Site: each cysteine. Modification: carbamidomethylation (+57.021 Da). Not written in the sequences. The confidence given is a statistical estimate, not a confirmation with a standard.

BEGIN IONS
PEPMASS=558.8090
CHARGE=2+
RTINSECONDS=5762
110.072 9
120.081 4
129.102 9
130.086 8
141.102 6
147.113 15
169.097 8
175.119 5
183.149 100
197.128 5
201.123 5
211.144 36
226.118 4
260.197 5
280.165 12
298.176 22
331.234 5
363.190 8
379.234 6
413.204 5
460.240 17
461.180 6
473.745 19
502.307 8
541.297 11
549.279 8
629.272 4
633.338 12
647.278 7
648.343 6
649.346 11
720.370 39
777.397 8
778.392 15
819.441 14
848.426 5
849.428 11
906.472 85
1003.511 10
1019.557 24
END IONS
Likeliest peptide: PLSVSMGNAIK
Certainty: secure
Next best: none found
Calculated monoisotopic mass: 1115.6009 Da
Precursor error: +2.3 ppm
Bond coverage: 8 of 10
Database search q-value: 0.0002
Protein match: Translation initiation factor eIF2B subunit delta (EIF2B4, A0A8V0Y022)
Precursor neutral mass: 1115.603 Da
Order taken from the database: M6-N8
Fragment annotation:
  129.102 y1-18
  130.086 y1-17
  147.113 y1
  183.149 a2
  201.123 int. LS
  211.144 b2
  260.197 y2
  280.165 b3-18
  298.176 b3
  331.234 y3
  379.234 b4-18
  633.338 y6
  720.370 y7
  819.441 y8
  906.472 y9
  1019.557 y10

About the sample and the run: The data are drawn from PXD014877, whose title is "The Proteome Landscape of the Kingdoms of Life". Experimental condition: organism: Gallus gallus; fraction: high-pH fraction 7. Peptides were generated by digestion with trypsin. Acquired on Q Exactive with HCD.